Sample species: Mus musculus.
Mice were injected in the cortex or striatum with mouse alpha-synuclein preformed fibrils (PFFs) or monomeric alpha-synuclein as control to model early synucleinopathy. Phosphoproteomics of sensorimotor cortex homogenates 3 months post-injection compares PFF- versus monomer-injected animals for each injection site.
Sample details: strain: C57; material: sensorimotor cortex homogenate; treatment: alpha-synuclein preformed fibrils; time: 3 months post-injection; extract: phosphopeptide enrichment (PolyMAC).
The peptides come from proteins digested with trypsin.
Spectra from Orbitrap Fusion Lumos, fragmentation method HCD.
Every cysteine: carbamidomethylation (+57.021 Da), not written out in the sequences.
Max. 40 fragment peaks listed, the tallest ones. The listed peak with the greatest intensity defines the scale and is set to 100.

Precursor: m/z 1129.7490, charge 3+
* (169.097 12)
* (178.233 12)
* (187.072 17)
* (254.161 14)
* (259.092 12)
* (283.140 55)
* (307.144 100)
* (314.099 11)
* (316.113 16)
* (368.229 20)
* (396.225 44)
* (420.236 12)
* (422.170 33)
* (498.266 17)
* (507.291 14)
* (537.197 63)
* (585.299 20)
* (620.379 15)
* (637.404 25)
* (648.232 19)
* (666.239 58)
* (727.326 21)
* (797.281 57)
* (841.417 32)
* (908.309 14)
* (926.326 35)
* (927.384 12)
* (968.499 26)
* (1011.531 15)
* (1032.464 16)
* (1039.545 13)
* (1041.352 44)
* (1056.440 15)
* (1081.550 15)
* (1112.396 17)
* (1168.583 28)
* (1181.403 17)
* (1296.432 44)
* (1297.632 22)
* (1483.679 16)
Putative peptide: KLPANISEDAEEGEVS[Phospho]DEDS[Phospho]ADEMEDDCK
Posterior probability: 99%
PTMs: phosphorylation on S16 and phosphorylation on S20
Monoisotopic mass: 3386.2252 Da
Precursor error: -0.0 ppm
Protein's organism: Mus musculus
Assigned peaks: 307.14 = y2, 422.17 = y3, 537.20 = y4, 666.24 = y5, 797.28 = y6, 926.33 = y7, 1041.35 = y8, 1112.40 = y9, 637.40 = b6, 968.50 = b9, 1039.55 = b10, 1168.58 = b11, 1297.63 = b12, 1483.68 = b14, 648.23 = y5-H2O, 908.31 = y7-H2O, 1181.40 = y10-H3PO4, 1296.43 = y11-H3PO4, 507.29 = b5-NH3, 620.38 = b6-NH3, 169.10 = int PA, 187.07 = int DA, 259.09 = int EE, 283.14 = int PAN, 316.11 = int EDA, 396.23 = int LPAN